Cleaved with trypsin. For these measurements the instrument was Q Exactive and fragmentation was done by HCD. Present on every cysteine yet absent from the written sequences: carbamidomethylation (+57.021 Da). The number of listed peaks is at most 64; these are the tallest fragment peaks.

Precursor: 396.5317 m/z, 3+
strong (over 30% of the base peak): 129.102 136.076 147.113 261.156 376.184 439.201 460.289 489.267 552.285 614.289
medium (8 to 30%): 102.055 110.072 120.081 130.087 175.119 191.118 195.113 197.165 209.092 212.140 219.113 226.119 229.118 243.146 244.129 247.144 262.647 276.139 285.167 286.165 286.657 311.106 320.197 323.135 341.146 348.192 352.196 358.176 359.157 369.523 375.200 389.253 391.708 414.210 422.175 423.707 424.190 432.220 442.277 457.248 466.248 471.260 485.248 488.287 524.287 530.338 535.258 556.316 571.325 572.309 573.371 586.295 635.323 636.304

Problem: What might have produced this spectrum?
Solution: KM(+15.99)YLM(+15.99)LDNK [99%]

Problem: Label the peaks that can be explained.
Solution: 129.102 = y1-H2O, 130.087 = y1-NH3, 136.076 = Y immonium, 147.113 = y1, 212.140 = b2-CH4SO, 243.146 = y2-H2O, 244.129 = y2-NH3, 261.156 = y2, 276.139 = b2, 358.176 = y3-H2O, 359.157 = y3-NH3, 375.200 = y6(2+), 376.184 = y3, 422.175 = b3-NH3, 424.190 = internal M(+15.99)YL, 439.201 = b3, 471.260 = y4-H2O, 488.287 = b4-CH4SO, 489.267 = y4, 524.287 = a4, 535.258 = b4-NH3, 552.285 = b4, 635.323 = b5-CH4SO, 636.304 = y5

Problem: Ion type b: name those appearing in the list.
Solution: b2, b3 and b4.

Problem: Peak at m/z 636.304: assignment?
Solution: mz=636.304; ion=y5; description=the last 5 residues (MLDNK), charge 1+

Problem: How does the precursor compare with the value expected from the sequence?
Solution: By calculation the m/z is 396.5315, which means an error of +0.5 ppm.